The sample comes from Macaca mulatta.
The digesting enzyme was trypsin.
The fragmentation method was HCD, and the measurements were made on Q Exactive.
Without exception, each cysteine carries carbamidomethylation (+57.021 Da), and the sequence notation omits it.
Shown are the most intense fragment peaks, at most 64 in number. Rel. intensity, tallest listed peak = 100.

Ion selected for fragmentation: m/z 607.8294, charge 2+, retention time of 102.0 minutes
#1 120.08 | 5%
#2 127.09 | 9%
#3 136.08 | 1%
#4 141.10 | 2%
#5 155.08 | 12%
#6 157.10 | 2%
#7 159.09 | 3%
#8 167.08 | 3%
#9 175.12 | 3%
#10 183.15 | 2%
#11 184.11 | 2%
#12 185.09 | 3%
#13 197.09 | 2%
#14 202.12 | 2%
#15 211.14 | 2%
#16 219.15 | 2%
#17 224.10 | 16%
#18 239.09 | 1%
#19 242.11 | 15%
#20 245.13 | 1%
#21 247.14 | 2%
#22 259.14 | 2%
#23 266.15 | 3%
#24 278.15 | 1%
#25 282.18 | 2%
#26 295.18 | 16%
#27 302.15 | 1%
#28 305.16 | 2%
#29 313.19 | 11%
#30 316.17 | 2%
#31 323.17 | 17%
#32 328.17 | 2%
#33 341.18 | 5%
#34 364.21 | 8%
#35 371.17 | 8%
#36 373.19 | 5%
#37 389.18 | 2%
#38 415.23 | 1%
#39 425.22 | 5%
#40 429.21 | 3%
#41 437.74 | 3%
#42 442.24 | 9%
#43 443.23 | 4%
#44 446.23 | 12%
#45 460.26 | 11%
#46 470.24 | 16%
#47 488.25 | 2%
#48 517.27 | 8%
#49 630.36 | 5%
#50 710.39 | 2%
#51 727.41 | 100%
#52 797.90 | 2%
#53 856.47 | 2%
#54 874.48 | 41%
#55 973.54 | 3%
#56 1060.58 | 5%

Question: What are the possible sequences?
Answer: GPSVFPLAPSSR, 0.99

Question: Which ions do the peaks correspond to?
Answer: 120.08 -> imm. F, 127.09 -> a2+, 155.08 -> b2+, 157.10 -> int(PS-CO), 167.08 -> int(PS-H2O), 175.12 -> y1+, 183.15 -> int(PL-CO), 185.09 -> int(PS), 211.14 -> int(PL), 219.15 -> int(VF-CO), 224.10 -> b3-H2O+, 242.11 -> b3+, 245.13 -> y2-NH3+, 247.14 -> int(VF), 282.18 -> int(PLA), 313.19 -> a4+, 323.17 -> b4-H2O+, 341.18 -> b4+, 364.21 -> y7++, 429.21 -> y4-NH3+, 437.74 -> y8++, 446.23 -> y4+, 460.26 -> a5+, 470.24 -> b5-H2O+, 488.25 -> b5+, 517.27 -> y5+, 630.36 -> y6+, 710.39 -> y7-NH3+, 727.41 -> y7+, 856.47 -> y8-H2O+, 874.48 -> y8+, 973.54 -> y9+, 1060.58 -> y10+

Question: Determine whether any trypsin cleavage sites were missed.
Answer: Missed sites: 0.

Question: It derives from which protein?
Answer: Ig-like domain-containing protein (A0A5F8AQ60), residues 82 to 93; it is shared, with other genes numbering 7.

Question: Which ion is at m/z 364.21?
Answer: That's y7++ at m/z 364.21, in other words the last 7 residues (PLAPSSR), charge 2+.